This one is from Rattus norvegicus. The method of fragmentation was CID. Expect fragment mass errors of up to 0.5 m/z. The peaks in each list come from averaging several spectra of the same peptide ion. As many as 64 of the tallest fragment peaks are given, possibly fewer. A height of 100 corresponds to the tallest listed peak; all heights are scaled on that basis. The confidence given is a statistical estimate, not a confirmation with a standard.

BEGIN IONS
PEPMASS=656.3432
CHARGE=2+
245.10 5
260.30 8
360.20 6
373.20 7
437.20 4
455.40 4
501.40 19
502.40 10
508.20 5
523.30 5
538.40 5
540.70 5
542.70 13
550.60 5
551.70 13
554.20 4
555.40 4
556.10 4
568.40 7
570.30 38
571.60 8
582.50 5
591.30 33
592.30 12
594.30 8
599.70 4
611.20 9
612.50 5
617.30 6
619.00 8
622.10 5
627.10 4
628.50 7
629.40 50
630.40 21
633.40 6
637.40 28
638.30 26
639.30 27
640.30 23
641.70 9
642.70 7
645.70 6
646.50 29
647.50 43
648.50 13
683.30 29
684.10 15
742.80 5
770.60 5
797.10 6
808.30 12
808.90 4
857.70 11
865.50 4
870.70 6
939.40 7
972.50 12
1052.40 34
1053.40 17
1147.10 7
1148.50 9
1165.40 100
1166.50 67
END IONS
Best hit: Q[Gln->pyro-Glu]VEDDIQQLLK
ID confidence: secure, 99%
Mods: cyclisation to pyroglutamate on Q1
Molecular formula: C57H94N14O21
Monoisotopic mass: 1310.6718 Da
Cleavages seen: 9 of 10
Residues the ladder does not order: Q1-V2
What each peak is: 260.30 -> y(2)+; 373.20 -> y(3)+; 437.20 -> b(4)-H2O+; 501.40 -> y(4)+; 551.70 -> y(9)++; 570.30 -> b(5)+; 612.50 -> y(5)-NH3+; 629.40 -> y(5)+; 630.40 -> y(5)+ iso1; 647.50 -> p-H2O++; 683.30 -> b(6)+; 857.70 -> y(7)+; 939.40 -> b(8)+; 972.50 -> y(8)+; 1052.40 -> b(9)+; 1053.40 -> b(9)+ iso1; 1148.50 -> b(10)-NH3+; 1165.40 -> b(10)+; 1166.50 -> b(10)+ iso1